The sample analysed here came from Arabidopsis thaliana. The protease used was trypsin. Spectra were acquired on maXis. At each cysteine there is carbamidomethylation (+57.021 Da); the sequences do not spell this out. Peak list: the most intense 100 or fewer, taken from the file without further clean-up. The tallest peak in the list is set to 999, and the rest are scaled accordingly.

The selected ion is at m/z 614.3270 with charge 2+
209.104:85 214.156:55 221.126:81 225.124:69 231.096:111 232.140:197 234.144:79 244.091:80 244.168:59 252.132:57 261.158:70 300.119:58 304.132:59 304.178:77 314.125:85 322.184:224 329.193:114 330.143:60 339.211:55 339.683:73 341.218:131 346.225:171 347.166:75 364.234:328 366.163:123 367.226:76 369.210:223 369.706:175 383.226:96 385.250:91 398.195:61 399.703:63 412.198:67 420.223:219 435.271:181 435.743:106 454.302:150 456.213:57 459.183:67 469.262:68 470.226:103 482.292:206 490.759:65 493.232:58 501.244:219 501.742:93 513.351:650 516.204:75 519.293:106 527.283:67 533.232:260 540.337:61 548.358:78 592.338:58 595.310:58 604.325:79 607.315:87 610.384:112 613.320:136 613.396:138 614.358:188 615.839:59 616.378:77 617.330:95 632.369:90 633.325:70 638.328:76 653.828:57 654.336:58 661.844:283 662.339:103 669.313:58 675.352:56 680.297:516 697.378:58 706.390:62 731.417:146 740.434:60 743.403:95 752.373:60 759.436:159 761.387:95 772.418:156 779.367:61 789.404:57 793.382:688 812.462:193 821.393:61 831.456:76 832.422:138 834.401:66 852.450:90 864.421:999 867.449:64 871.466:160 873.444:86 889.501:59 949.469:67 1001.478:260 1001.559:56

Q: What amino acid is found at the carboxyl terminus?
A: R (arginine).

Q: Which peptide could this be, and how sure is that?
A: ILHALFGEDGR
Probability: 0.99

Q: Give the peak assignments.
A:
864.421: y8
793.382: y7
680.297: y6
364.234: b3
1001.478: y9
533.232: y5
322.184: int LHA
501.244: y9 2+
232.140: y2
435.271: b4
346.225: b3-H2O
501.742: y9 2+ 13C
548.358: b5
516.204: y5-NH3
347.166: y3
459.183: y4-NH3
330.143: y3-NH3
339.211: b6-H2O 2+

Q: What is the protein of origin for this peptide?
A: Beta-adaptin-like protein B (BETAB-AD, Q9SUS3), residues 777 to 787; it is shared, with other genes numbering 3.

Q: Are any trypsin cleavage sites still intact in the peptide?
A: No missed sites.

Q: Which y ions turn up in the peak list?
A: y2, y3, y5, y6, y7, y8 and y9.